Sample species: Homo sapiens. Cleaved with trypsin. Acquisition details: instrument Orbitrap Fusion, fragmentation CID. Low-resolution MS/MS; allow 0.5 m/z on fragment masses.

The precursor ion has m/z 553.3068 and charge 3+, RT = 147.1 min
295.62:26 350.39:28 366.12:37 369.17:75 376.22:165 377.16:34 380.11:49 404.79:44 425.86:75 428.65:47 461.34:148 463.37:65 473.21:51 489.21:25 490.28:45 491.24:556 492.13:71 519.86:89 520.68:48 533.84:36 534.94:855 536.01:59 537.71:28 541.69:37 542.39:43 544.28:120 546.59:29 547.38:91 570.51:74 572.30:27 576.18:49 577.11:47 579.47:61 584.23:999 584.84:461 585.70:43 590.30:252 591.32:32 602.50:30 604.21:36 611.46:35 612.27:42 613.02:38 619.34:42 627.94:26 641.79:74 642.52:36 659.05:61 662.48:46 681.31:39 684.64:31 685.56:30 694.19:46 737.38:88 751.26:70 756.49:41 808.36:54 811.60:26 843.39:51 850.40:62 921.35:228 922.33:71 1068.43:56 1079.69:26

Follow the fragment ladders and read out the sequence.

The precursor appears at m/z 553.3068 with charge 3+; its neutral mass is 1656.899 Da.

Stepping through the y ions from the C-terminus, beginning from water plus a proton (19.018):
y1 376.22: +357.20 = K(+229.16)
y2 491.24: +115.02 = D
y3 590.30: +99.06 = V
y4 737.38: +147.08 = F
y5 808.36: +70.98 = A
Subtract the last y ion from the whole peptide (MH+): 849.55 = residues not identified by this step

b series read N-terminus first; origin at a proton (1.007):
b2 490.28: +489.27 = possibly E + M, or F + L/I, or L/I + M(+15.99), or P + Y, after taking off the terminal +229.16 (order not shown)
b3 604.21: +113.93 = N
b4 751.26: +147.05 = F
b5 850.40: +99.14 = V
b6 921.35: +70.95 = A
b7 1068.43: +147.08 = F
Going from the last b ion to the whole peptide (MH+ minus water): 571.47 = residues not identified by this step

That gives {489.27}NFVAFVDK[+229.1629]; these steps do not settle the rest.

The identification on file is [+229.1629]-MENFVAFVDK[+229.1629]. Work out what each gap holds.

489.27: [+229.1629]-ME, 489.246 by calculation
Calculated mass 1656.895 Da; observed 1656.899 Da.

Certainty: very strong, 99%
Fragment assignments: 376.22 y1; 377.16 y1+i; 404.79 y5(2+); 461.34 b6(2+); 490.28 b2; 491.24 y2; 492.13 y2+i; 534.94 b7(2+); 547.38 prec-H2O(3+); 572.30 y3-H2O; 584.23 b8(2+); 584.84 y8(2+); 590.30 y3; 591.32 y3+i; 604.21 b3; 641.79 b9(2+); 737.38 y4; 751.26 b4; 808.36 y5; 850.40 b5; 921.35 b6; 922.33 b6+i; 1068.43 b7